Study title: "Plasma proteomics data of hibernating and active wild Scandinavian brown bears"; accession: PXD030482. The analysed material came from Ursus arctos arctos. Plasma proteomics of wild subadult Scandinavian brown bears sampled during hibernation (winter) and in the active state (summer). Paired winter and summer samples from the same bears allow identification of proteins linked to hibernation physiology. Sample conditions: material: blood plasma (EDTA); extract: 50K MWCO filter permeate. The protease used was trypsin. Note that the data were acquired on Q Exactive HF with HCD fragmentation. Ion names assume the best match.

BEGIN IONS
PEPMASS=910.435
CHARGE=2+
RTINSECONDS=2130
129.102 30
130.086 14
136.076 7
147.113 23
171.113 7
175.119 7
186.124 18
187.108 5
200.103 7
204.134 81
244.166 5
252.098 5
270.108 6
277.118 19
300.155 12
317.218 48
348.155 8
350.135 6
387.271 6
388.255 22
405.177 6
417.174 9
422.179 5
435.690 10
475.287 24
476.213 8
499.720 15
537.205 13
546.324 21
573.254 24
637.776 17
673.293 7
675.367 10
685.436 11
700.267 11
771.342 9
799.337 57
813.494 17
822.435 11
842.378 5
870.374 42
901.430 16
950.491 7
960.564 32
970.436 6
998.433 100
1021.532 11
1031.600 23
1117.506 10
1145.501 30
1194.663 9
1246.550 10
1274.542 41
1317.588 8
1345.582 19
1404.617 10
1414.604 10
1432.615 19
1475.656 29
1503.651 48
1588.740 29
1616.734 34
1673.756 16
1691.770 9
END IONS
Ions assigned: 998.433 [b9]; 204.134 [y2]; 799.337 [b7]; 317.218 [y3]; 1503.651 [b14]; 870.374 [b8]; 1274.542 [b11]; 1616.734 [b15]; 129.102 [y1-H2O]; 1145.501 [b10]; 1475.656 [a14]; 1588.740 [a15]; 573.254 [b10 2+]; 475.287 [y5]; 147.113 [y1]; 388.255 [y4]; 546.324 [y6]; 1345.582 [b12]; 277.118 [FE internal]; 1432.615 [b13]; 186.124 [y2-H2O]; 637.776 [b11 2+]; 1673.756 [b16]; 901.430 [parent-H2O 2+]; 499.720 [b9 2+]; 130.086 [y1-NH3]; 537.205 [b5]; 822.435 [y8]; 1021.532 [y10]; 700.267 [b6]; 675.367 [y7]; 435.690 [b8 2+]; 1117.506 [a10]; 1404.617 [a13]; 1246.550 [a11]; 1414.604 [b13-H2O]; 771.342 [a7]; 348.155 [FEA internal]; 476.213 [AQFE internal]; 1317.588 [a12]; 200.103 [AQ internal]; 673.293 [b12 2+]; 136.076 [Y immonium]; 171.113 [VA internal]; 950.491 [y9]; 970.436 [a9]; 405.177 [QFE internal]; 842.378 [a8]; 422.179 [b4]; 187.108 [y2-NH3]
Possible sequences: {"EGGRDYVAQFEASALGK and a sodium ion in place of a proton (+21.982 Da), position not fixed by the fragments": "possible, 60%", "GEGRDYVAQFEASALGK + a sodium ion in place of a proton (+21.982 Da) (site open)": "unlikely, 25%"}
These differ by one swap of neighbours.
Observed mass: 1818.855 Da